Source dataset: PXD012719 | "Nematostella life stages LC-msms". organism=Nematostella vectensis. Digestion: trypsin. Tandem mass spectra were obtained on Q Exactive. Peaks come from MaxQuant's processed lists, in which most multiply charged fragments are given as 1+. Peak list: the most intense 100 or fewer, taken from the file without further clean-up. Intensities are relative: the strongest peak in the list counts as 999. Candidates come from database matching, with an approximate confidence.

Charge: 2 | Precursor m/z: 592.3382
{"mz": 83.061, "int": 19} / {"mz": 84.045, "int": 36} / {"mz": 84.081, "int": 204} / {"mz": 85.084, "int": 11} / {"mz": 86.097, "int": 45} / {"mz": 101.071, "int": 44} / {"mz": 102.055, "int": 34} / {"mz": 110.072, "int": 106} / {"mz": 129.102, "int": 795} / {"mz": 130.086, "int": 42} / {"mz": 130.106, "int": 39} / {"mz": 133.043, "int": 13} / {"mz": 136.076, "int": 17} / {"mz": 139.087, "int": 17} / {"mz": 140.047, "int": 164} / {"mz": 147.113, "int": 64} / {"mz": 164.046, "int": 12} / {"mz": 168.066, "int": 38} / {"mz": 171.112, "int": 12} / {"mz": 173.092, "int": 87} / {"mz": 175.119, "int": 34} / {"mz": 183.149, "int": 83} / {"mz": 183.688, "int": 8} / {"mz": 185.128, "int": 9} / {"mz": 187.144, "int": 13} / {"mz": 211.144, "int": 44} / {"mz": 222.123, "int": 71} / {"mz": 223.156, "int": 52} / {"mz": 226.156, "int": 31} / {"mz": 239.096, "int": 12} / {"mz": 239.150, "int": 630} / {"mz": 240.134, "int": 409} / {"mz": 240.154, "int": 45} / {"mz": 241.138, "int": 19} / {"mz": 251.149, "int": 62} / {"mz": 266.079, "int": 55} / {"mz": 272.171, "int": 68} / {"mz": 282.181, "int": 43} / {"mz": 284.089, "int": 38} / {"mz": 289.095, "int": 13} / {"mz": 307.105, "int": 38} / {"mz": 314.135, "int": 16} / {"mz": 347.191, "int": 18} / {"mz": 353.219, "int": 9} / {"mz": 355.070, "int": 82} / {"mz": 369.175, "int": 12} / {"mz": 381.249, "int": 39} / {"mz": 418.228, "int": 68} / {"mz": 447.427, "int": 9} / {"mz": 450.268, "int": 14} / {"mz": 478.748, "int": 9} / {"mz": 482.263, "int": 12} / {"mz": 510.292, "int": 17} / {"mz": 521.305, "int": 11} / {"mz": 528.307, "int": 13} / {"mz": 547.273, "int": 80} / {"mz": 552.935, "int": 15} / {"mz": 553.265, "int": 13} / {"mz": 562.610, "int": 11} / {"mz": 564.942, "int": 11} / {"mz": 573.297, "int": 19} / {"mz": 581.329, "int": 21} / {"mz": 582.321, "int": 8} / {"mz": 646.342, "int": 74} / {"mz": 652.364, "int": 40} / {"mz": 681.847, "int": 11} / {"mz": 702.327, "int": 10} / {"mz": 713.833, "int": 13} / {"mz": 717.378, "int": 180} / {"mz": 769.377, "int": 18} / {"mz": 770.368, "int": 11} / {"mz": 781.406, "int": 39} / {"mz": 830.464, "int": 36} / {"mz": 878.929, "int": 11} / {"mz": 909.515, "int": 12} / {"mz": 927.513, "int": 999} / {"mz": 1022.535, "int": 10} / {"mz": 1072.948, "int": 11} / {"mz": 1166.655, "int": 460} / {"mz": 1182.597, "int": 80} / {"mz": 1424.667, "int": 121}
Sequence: QKPIAVEAAEK, near certain
Elemental formula: C52H90N14O17; Precursor error: +0.9 ppm; Bonds covered: 9 of 10; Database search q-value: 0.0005; Source protein: Uncharacterized protein (NEMVEDRAFT_v1g189251, A7SFJ1); Location: 134-144; Precursor neutral mass: 1182.662 Da
Fragment assignments: 927.51 = y9, 129.10 = y1-H2O, 239.15 = b2-H2O, 240.13 = b2-NH3, 84.08 = imm. K-NH3, 717.38 = y7, 183.15 = internal PI-CO, 547.27 = y5, 646.34 = y6, 418.23 = y4, 147.11 = y1, 240.15 = b2-H2O+i, 86.10 = imm. L/I, 101.07 = a1, 211.14 = internal PI, 282.18 = internal PIA, 130.09 = y1-NH3, 381.25 = internal PIAV, 130.11 = y1-H2O+i, 830.46 = y8, 84.05 = imm. E-H2O, 102.06 = imm. E, 226.16 = internal KP, 581.33 = internal PIAVEA, 241.14 = b2-NH3+i, 347.19 = y3, 510.29 = internal PIAVE, 450.27 = b4-NH3, 528.31 = y10^2, 171.11 = internal AV, 909.52 = y9-H2O, 521.31 = b5-NH3, 85.08 = imm. K-NH3+i, 185.13 = internal IA